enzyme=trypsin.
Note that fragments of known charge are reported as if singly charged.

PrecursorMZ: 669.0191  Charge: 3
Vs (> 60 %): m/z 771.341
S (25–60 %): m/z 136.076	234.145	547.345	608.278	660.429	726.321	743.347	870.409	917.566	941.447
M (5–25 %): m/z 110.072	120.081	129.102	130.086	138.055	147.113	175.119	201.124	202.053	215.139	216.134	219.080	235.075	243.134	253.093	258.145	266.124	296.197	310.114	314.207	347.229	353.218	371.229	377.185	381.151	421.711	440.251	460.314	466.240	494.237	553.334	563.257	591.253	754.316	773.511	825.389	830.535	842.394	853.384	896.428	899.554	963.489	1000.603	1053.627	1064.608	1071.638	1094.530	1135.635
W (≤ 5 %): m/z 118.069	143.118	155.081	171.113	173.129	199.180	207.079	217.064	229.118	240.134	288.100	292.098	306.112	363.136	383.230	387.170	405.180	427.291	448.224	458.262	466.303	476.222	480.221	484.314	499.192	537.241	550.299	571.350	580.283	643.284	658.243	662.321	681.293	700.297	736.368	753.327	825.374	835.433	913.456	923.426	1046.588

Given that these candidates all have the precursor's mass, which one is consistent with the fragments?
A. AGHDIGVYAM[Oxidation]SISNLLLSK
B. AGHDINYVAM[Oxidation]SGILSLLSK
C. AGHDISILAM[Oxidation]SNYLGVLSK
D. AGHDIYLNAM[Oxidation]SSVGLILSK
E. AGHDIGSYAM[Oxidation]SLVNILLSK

Pick B, AGHDINYVAM[Oxidation]SGILSLLSK.

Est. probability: 0.99
Labelled peaks: [(110.072, "Imm-H"), (129.102, "y1-H2O"), (130.086, "y1-NH3"), (136.076, "Imm-Y"), (143.118, "int VA-CO"), (147.113, "y1"), (171.113, "int VA"), (173.129, "int LS-CO"), (201.124, "int LS"), (207.079, "int M[Oxidation]S-CO"), (216.134, "y2-H2O"), (217.064, "int M[Oxidation]S-H2O"), (219.080, "int AM[Oxidation]"), (229.118, "int DI"), (234.145, "y2"), (235.075, "int M[Oxidation]S"), (240.134, "int SGI-H2O"), (253.093, "int HD"), (258.145, "int SGI"), (266.124, "b3"), (288.100, "int AM[Oxidation]S-H2O"), (292.098, "int M[Oxidation]SG"), (296.197, "int ILS-H2O"), (306.112, "int AM[Oxidation]S"), (310.114, "int GHD"), (314.207, "int ILS"), (347.229, "y3"), (363.136, "int AM[Oxidation]SG"), (371.229, "int SGIL"), (377.185, "int NYV"), (381.151, "b4"), (405.180, "int VAM[Oxidation]S"), (427.291, "int ILSL"), (460.314, "y4"), (466.240, "a5"), (476.222, "b5-H2O"), (480.221, "int HDIN"), (494.237, "b5"), (547.345, "y5"), (580.283, "a6"), (591.253, "b6-NH3"), (608.278, "b6"), (660.429, "y6"), (743.347, "a7"), (753.327, "b7-H2O"), (754.316, "b7-NH3"), (771.341, "b7"), (773.511, "y7"), (830.535, "y8"), (853.384, "b8-NH3"), (870.409, "b8"), (899.554, "y9-H2O"), (913.456, "a9"), (917.566, "y9"), (941.447, "b9"), (1000.603, "y10-CH4SO"), (1046.588, "y10-H2O"), (1064.608, "y10"), (1071.638, "y11-CH4SO"), (1135.635, "y11")]